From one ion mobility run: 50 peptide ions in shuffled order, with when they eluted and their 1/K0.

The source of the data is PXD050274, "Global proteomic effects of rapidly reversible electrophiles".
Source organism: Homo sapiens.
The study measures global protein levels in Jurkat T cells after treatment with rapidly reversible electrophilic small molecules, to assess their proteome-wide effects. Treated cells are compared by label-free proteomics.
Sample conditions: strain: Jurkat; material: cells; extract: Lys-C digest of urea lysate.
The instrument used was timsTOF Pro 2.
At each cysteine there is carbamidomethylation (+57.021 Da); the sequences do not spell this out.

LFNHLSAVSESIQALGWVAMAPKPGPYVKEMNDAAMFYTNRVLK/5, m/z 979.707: 49.8 min, 1/K0 1.154
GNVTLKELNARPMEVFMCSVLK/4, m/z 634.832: 42.5 min, 1/K0 0.878
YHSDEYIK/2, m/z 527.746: 17.4 min, 1/K0 0.859
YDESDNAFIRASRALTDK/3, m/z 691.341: 32.6 min, 1/K0 0.904
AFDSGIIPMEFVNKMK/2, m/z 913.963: 41.7 min, 1/K0 1.199
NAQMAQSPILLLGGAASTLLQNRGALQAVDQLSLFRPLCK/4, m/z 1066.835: 56.6 min, 1/K0 1.195
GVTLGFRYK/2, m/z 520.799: 27.4 min, 1/K0 0.877
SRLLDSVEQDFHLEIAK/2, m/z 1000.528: 39.9 min, 1/K0 1.162
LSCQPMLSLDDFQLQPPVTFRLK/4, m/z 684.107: 47.1 min, 1/K0 0.887
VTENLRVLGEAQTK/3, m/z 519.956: 25.4 min, 1/K0 0.763
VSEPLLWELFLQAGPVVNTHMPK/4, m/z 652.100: 53.5 min, 1/K0 0.919
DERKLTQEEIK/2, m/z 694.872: 18.9 min, 1/K0 0.968
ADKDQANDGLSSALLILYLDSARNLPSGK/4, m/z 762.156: 47.5 min, 1/K0 0.967
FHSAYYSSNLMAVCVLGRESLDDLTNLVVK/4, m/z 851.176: 50.4 min, 1/K0 1.058
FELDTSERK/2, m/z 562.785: 21.4 min, 1/K0 0.865
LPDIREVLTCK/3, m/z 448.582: 35.3 min, 1/K0 0.725
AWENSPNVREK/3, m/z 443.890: 18.5 min, 1/K0 0.714
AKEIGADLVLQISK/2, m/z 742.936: 34.0 min, 1/K0 1.002
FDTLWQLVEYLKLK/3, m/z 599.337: 52.2 min, 1/K0 0.837
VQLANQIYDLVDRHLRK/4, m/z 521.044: 37.3 min, 1/K0 0.751
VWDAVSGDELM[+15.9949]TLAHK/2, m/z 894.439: 33.7 min, 1/K0 1.152
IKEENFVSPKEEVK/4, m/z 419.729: 21.4 min, 1/K0 0.759
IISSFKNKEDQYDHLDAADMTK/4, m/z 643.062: 26.4 min, 1/K0 0.912
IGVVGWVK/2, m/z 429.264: 32.9 min, 1/K0 0.739
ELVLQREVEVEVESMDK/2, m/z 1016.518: 40.7 min, 1/K0 1.167
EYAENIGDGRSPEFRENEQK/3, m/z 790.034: 22.4 min, 1/K0 0.914
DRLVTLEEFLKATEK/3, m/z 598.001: 40.4 min, 1/K0 0.861
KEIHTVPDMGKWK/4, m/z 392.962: 22.4 min, 1/K0 0.727
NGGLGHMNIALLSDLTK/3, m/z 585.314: 40.5 min, 1/K0 0.840
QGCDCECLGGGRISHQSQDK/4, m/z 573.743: 17.0 min, 1/K0 0.787
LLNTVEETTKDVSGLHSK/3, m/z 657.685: 27.4 min, 1/K0 0.920
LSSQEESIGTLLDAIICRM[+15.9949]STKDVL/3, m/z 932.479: 51.2 min, 1/K0 0.997
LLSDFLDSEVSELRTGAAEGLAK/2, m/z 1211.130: 46.0 min, 1/K0 1.266
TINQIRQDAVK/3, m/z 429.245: 19.5 min, 1/K0 0.743
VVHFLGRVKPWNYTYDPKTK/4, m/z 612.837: 28.4 min, 1/K0 0.868
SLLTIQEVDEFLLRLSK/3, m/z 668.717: 53.6 min, 1/K0 0.897
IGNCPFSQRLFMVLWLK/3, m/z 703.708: 49.2 min, 1/K0 0.865
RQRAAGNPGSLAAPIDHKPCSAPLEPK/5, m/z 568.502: 22.3 min, 1/K0 0.912
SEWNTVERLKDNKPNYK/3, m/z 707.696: 24.1 min, 1/K0 0.910
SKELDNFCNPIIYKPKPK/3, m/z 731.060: 26.8 min, 1/K0 0.950
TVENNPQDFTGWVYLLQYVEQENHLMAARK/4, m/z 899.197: 51.2 min, 1/K0 1.033
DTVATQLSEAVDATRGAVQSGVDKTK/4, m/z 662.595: 38.1 min, 1/K0 0.891
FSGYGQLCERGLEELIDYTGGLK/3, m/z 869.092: 46.1 min, 1/K0 0.969
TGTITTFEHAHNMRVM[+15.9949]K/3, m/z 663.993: 21.5 min, 1/K0 0.897
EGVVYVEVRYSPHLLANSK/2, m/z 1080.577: 31.7 min, 1/K0 1.239
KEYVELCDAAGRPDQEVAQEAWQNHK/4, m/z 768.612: 28.3 min, 1/K0 0.985
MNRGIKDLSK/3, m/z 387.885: 15.9 min, 1/K0 0.713
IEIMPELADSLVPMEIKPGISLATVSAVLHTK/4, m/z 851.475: 52.2 min, 1/K0 1.101
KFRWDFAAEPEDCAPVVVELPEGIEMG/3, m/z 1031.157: 46.4 min, 1/K0 1.010
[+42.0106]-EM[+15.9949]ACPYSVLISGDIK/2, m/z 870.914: 47.7 min, 1/K0 1.126